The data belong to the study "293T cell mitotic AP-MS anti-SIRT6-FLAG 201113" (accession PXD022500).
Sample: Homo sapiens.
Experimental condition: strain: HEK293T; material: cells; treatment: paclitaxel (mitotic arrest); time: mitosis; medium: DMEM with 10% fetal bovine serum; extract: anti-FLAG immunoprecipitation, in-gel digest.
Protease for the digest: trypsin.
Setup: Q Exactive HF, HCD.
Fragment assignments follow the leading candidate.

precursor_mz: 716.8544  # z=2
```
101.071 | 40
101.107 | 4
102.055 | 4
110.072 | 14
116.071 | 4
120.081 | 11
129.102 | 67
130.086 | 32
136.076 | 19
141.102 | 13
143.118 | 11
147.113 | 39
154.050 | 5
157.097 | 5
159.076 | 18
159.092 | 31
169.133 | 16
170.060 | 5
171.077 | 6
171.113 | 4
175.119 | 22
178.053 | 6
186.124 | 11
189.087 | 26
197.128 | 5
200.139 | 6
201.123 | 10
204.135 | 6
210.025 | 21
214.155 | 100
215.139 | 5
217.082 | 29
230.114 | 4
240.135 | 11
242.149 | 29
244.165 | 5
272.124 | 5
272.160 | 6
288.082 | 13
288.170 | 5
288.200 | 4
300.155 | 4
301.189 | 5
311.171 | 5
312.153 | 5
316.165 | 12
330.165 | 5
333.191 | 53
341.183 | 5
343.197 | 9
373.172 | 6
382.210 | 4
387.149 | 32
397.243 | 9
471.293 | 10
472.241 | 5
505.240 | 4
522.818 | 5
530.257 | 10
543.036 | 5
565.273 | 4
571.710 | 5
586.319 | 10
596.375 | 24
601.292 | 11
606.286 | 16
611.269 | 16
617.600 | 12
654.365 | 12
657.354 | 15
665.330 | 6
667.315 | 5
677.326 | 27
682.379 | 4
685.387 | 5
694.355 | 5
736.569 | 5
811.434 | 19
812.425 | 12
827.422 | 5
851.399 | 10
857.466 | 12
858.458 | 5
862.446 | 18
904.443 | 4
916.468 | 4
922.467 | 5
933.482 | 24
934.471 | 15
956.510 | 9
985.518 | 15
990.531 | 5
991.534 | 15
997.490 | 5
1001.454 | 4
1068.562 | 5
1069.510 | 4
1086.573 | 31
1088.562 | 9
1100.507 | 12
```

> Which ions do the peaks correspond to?
a2 = 129.102, y2 = 333.191, y1 = 147.113, b4 = 387.149, y1-NH3 = 130.086, imm. W = 159.092, y6 = 677.326, y8 = 933.482, y7 = 862.446, y5 = 606.286, int(GDD) = 288.082, b11 = 1100.507, y2-NH3 = 316.165, b2 = 157.097, b3 = 272.124, y6-H2O++ = 330.165, y12++ = 667.315, b8 = 827.422, imm. K = 101.107, int(ATG) = 230.114, y4 = 505.240, int(DIA) = 300.155

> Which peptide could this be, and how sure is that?
VGDDIAK[Carbamidomethyl]ATGDWK
Estimated confidence: strong
Not ruled out: none found

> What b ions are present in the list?
b2, b3, b4, b8 and b11.